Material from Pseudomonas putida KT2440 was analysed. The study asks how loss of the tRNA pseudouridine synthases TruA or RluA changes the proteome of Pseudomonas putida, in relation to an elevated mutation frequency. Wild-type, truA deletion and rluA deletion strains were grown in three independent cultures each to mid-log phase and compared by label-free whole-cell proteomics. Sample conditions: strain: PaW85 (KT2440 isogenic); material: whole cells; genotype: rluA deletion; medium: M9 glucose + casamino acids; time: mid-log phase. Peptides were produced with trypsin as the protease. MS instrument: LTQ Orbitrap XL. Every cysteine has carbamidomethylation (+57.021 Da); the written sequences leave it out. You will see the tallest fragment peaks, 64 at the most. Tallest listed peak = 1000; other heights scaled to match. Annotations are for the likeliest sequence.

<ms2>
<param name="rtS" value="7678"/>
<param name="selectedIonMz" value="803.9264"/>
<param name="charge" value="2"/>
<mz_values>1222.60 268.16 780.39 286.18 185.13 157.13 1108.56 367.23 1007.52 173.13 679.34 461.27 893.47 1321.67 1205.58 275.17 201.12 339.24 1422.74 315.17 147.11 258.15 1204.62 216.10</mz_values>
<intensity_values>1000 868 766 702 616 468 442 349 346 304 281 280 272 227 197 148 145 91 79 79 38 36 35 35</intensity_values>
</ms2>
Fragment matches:
| m/z | ion |
|---|---|
| 147.11 | y(1) |
| 275.17 | y(2) |
| 461.27 | y(4) |
| 679.34 | y(6) |
| 780.39 | y(7) |
| 893.47 | y(8) |
| 1007.52 | y(9) |
| 1108.56 | y(10) |
| 1222.60 | y(11) |
| 1321.67 | y(12) |
| 185.13 | b(2) |
| 286.18 | b(3) |
| 258.15 | y(2)-NH3 |
| 1205.58 | y(11)-NH3 |
| 268.16 | b(3)-H2O |
| 367.23 | b(4)-H2O |
| 157.13 | a(2) |
| 173.13 | internal TV-CO |
| 201.12 | internal TV |
| 216.10 | internal NT |
| 315.17 | internal TVN |
Proposed peptide: ALTVNTNITSMSVQK - very strong, 99%
Modified residues: none | Elemental formula: C67H119N19O24S | Theoretical neutral mass: 1605.8396 Da | Matched intensity: 97% | Backbone bonds with an ion: 11 of 14 | Protein's organism: Pseudomonas putida | Order taken from the database: A1-L2, S10-M11, S12-V13